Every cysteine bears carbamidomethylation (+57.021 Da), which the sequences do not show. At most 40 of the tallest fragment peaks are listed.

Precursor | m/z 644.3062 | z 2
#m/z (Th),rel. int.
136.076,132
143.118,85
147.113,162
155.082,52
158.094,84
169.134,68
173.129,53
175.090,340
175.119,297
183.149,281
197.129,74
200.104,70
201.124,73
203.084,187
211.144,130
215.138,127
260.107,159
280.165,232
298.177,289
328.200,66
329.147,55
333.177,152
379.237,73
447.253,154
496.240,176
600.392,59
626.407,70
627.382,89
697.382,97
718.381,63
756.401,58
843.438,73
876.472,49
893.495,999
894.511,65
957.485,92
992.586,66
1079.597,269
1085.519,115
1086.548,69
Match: MAGANSIFYGEK
Confidence: 0.99
Lower-ranked matches: nothing close
PTMs: none
Formula: C57H86N14O18S
Calculated monoisotopic mass: 1286.5965 Da
Share of listed intensity explained: 30%
Bond coverage: 8 of 11
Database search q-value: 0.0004
From protein: Biotin synthase (bioB, Q1LS73)
Residues: 306-317
Taxon: Cupriavidus metallidurans
Measured neutral mass: 1286.598 Da
Termini: one end was not made by the enzyme
Residues the ladder does not order: M1-A2, I7-F8, G10-E11
Fragment assignments: a2 (175.090), b2 (203.084), y4 (496.240), y1 (147.113), b3 (260.107), y3 (333.177), immonium Y (136.076), y10 (1085.519), y8 (957.485), y7 (843.438), AGA internal (200.104), y6 (756.401)

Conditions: The sample was obtained from Cupriavidus metallidurans CH34. Recorded for this sample: medium: Tris-buffered mineral salt medium with sodium gluconate. The proteins underwent trypsin digestion. How were the spectra acquired? On Orbitrap Exploris 480, using HCD.